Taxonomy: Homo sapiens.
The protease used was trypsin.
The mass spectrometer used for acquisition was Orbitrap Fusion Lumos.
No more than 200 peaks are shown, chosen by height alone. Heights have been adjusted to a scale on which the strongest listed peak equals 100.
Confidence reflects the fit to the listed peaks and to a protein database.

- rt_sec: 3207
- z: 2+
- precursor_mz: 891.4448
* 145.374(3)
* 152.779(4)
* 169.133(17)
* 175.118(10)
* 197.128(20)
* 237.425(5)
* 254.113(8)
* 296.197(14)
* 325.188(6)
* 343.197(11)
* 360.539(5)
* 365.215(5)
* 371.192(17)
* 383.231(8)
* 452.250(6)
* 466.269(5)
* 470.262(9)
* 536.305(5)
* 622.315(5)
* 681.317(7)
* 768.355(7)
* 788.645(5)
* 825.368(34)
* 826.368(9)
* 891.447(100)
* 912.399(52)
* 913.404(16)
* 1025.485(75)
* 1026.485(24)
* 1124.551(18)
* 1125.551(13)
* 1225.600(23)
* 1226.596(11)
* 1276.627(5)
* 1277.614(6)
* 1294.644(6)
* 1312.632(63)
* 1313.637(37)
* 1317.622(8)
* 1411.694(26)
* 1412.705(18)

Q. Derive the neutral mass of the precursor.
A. Take the m/z, subtract 1.00728, multiply what remains by 2, and you get 1780.875 Da.

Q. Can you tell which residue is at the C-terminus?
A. Arginine (R).

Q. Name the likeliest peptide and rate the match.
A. SSPVVSTVLSGSSGSSSTR (99%)

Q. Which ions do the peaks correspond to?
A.
mz,ion
169.133,int PV-CO
175.118,y1
197.128,int PV
254.113,b3-H2O
296.197,int PVV
343.197,a4
371.192,b4
383.231,int SPVV
452.250,b5-H2O
470.262,b5
681.317,y7
768.355,y8
825.368,y9
826.368,y9 iso1
891.447,precursor++
912.399,y10
913.404,y10 iso1
1025.485,y11
1026.485,y11 iso1
1124.551,y12
1125.551,y12 iso1
1225.600,y13
1226.596,y13 iso1
1312.632,y14
1313.637,y14 iso1
1411.694,y15
1412.705,y15 iso1

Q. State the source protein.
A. Protein transport protein Sec24B (SEC24B, O95487), residues 310 to 328.

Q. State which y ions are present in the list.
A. y1, y7, y8, y9, y10, y11, y12, y13, y14 and y15.